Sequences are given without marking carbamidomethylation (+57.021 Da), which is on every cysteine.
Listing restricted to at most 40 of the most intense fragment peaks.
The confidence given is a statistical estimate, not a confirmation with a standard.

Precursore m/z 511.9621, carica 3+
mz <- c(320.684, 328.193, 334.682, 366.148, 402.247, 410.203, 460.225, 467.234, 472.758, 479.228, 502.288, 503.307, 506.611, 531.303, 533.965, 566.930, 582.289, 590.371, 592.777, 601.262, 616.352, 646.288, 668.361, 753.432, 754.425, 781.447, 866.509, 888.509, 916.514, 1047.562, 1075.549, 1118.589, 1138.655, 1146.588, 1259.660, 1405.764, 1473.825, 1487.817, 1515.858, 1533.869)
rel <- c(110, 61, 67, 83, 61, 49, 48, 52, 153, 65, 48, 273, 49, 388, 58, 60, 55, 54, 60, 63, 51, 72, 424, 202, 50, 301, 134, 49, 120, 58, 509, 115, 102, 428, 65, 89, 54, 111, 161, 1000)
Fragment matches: {"334.682": "b5++", "366.148": "int(YMA)", "472.758": "b7++", "479.228": "int(LYMA)", "502.288": "y8++", "503.307": "a4", "531.303": "b4", "590.371": "y5", "668.361": "b5", "753.432": "y6", "781.447": "b6", "866.509": "y7", "1075.549": "b8", "1118.589": "a9", "1146.588": "b9", "1259.660": "b10", "1533.869": "parent"}
Best match: RLNFHLYMALKK (very strong)
Modifications: none
Elemental formula: C72H116N20O15S
Theoretical neutral mass: 1532.8650 Da
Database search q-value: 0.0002
Measured neutral mass: 1532.864 Da
Stretches of unproven order: R1-F4

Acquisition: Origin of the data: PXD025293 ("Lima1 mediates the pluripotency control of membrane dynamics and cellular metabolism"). Sample species: Mus musculus. The sample: treatment: proximity-dependent biotinylation of Lima1 interactors; extract: anti-biotin antibody enrichment of biotinylated peptides. Proteins were proteolysed with trypsin. Analysis was carried out on timsTOF Pro. Fragment m/z values are singly charged equivalents where a charge could be assigned, and as recorded otherwise.